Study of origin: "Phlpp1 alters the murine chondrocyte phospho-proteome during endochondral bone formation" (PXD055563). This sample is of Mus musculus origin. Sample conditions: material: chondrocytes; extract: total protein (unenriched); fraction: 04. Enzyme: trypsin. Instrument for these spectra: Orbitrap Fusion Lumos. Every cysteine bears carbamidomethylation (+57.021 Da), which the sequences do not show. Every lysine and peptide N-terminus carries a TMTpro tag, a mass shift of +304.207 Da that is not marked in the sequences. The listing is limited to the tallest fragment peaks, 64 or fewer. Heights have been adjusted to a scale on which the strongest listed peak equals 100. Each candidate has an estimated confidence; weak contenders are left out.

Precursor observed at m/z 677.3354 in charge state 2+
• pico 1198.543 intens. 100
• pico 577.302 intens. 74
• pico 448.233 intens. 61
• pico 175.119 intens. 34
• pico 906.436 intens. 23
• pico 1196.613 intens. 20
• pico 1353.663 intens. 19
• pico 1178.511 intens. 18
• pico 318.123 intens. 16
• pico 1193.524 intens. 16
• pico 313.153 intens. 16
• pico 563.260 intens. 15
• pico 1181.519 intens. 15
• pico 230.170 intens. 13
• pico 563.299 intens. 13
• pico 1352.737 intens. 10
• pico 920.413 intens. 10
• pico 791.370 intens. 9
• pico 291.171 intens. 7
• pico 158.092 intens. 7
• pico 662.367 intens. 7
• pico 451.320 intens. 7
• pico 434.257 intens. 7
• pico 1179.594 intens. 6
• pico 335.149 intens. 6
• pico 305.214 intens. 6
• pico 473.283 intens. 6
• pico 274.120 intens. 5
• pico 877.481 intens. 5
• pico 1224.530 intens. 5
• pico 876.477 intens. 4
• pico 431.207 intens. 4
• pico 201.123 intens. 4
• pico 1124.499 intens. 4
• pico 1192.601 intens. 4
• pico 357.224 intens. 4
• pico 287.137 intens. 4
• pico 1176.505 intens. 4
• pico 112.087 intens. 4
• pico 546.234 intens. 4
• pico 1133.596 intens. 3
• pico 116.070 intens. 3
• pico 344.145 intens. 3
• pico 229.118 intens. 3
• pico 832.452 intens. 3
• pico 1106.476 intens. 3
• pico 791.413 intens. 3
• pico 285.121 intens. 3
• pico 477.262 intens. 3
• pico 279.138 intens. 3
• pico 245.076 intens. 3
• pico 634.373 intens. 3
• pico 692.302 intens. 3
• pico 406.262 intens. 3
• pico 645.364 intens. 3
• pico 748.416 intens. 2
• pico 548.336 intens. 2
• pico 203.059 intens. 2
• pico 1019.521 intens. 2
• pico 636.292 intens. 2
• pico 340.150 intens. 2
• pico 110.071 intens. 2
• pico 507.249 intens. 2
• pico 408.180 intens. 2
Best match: EEVEDLCR [confident]
Modified residues: only the fixed ones | Elemental formula: C49[13C]7H93N13[15N]2O21S | Mass error: -0.3 ppm | Bond coverage: 7 of 7 | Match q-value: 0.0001 | Source protein: Delta-1-pyrroline-5-carboxylate synthase (Aldh18a1, Q9Z110) | Protein positions: 540-547 | Protein's organism: Mus musculus | Neutral mass: 1352.656 Da
Peak labels: 112.087 [imm. R-17], 158.092 [y1-17], 175.119 [y1], 305.214 [cleaved tag], 318.123 [y2-17], 335.149 [y2], 344.145 [internal-VED], 406.262 [a1], 431.207 [y3-17], 434.257 [b1], 448.233 [y3], 546.234 [y4-17], 563.260 [y4], 563.299 [b2], 634.373 [a3], 662.367 [b3], 692.302 [y5], 791.370 [y6], 791.413 [b4], 906.436 [b5], 920.413 [y7], 1019.521 [b6], 1353.663 [precursor]